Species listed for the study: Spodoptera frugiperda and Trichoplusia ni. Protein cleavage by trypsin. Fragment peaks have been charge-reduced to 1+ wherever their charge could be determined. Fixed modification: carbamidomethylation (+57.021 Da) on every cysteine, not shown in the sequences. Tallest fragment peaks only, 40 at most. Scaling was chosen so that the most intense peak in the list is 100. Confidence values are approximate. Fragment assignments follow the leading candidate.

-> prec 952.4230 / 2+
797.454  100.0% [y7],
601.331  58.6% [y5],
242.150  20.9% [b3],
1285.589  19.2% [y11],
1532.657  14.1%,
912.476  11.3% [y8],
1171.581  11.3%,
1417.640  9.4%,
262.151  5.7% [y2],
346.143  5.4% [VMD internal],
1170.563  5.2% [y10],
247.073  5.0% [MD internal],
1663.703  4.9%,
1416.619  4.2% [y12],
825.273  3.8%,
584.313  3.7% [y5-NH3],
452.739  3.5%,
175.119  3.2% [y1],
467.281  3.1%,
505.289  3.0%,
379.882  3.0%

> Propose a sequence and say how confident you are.
AAVMDMDEEDPVPEISR, 99%

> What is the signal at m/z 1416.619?
m/z: 1416.619 | Ion: y12 | Description: the last 12 residues (MDEEDPVPEISR), charge 1+

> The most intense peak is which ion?
m/z 797.454 is y7: the last 7 residues (PVPEISR), charge 1+.